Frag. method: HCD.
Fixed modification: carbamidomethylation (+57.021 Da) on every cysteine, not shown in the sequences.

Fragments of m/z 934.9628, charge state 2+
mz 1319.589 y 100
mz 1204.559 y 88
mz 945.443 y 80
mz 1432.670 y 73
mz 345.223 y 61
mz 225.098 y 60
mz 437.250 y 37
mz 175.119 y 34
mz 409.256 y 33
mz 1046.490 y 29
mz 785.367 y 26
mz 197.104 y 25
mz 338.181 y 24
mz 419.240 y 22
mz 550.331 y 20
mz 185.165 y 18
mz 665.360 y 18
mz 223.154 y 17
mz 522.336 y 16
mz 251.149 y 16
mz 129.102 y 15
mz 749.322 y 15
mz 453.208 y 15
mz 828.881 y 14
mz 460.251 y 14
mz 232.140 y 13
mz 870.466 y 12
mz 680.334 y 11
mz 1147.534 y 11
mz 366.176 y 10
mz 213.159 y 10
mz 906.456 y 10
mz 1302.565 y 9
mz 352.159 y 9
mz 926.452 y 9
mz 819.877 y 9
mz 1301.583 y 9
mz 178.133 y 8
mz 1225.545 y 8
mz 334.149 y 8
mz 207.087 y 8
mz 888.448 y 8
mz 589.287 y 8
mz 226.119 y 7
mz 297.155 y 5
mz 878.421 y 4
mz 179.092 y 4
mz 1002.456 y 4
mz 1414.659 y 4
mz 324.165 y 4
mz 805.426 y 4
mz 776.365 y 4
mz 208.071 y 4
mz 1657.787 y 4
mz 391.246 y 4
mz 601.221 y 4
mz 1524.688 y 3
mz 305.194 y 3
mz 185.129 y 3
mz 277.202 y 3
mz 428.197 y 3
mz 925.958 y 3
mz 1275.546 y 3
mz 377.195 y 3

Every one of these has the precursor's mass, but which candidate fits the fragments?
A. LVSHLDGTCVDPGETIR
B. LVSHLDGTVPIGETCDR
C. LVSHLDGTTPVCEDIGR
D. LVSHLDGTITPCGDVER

(C)
b and y ions with a match: 13 for A, 13 for B, 20 for C and 13 for D.

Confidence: 0.99
Annotation: 175.119 (y1), 232.140 (y2), 345.223 (y3), 460.251 (y4), 589.287 (y5), 749.322 (y6), 945.443 (y8), 1046.490 (y9), 1147.534 (y10), 1204.559 (y11), 1319.589 (y12), 1432.670 (y13), 785.367 (y14++), 828.881 (y15++), 878.421 (y16++), 213.159 (b2), 437.250 (b4), 550.331 (b5), 665.360 (b6), 1524.688 (b14), 1301.583 (y12-H2O), 1302.565 (y12-NH3), 1414.659 (y13-H2O), 776.365 (y14-H2O++), 819.877 (y15-H2O++), 419.240 (b4-H2O), 185.165 (a2), 409.256 (a4), 522.336 (a5), 925.958 (parent-H2O++), 926.452 (parent-NH3++), 197.104 (internal SH-CO), 207.087 (internal SH-H2O), 223.154 (internal HL-CO), 225.098 (internal SH), 251.149 (internal HL), 324.165 (internal VSH), 338.181 (internal SHL), 366.176 (internal HLD), 453.208 (internal SHLD)